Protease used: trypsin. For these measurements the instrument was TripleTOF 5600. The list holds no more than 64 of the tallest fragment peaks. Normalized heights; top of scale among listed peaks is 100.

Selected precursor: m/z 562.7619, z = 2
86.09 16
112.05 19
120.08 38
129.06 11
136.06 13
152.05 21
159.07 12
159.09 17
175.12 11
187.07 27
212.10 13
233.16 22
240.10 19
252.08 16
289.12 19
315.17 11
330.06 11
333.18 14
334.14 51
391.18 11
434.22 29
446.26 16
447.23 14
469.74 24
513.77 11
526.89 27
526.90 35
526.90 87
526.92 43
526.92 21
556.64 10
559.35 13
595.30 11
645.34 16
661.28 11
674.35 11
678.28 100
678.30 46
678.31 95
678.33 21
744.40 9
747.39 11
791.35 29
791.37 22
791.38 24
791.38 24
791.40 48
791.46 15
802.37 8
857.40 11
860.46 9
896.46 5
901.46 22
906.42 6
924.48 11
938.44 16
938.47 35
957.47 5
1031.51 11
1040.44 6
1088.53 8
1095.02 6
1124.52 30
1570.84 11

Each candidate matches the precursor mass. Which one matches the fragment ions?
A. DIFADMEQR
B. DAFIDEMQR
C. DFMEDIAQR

B, that is, DAFIDEMQR.

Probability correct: 0.99
Peaks accounted for: y5 at 678.28; b3 at 334.14; y3 at 434.22; b2 at 187.07; y6 at 791.38; y7 at 938.44; b4 at 447.23; y1 at 175.12